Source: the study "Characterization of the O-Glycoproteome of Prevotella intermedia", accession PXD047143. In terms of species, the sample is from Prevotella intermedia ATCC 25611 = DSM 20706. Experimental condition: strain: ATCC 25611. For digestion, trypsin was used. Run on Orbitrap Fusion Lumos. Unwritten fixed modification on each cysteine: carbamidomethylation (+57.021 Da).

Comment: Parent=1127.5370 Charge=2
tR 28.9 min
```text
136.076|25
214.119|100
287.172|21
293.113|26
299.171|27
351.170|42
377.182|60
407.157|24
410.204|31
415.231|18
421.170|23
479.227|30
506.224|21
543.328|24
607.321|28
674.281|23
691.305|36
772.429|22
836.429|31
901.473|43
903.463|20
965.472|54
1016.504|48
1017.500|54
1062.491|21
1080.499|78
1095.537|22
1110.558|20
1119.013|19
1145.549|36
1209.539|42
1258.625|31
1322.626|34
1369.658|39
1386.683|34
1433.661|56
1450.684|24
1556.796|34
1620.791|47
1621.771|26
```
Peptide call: VNYEQGIQLEN(deam)ETQKQM(ox)GK - high, 99%
PTMs: deamidation on N11 and oxidation on M17
Chemical formula: C94H152N26O36S
Cleavages seen: 14 of 18
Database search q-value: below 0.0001
Order not fixed by the main ion series: V1-N2, T13-Q14, M17-K19
Assigned peaks:
y3: 351.170
y4: 479.227
y5: 607.321
y7: 836.429
y8: 965.472
y9: 1080.499
y10: 1209.539
y11: 1322.626
y12: 1450.684
y14: 1620.791
b2: 214.119
b3: 377.182
b4: 506.224
b6: 691.305
y3-CH4SO: 287.172
y4-CH4SO: 415.231
y5-CH4SO: 543.328
y7-CH4SO: 772.429
y8-CH4SO: 901.473
y9-CH4SO: 1016.504
y9-H2O: 1062.491
y10-CH4SO: 1145.549
y11-CH4SO: 1258.625
y12-CH4SO: 1386.683
y12-NH3: 1433.661
y14-CH4SO: 1556.796
b6-NH3: 674.281
precursor-CH4SO++: 1095.537
precursor-NH3++: 1119.013
YE internal: 293.113
QGI internal: 299.171
NYE internal: 407.157
YEQ internal: 421.170
imm Y: 136.076
y9-CH4SO isotope: 1017.500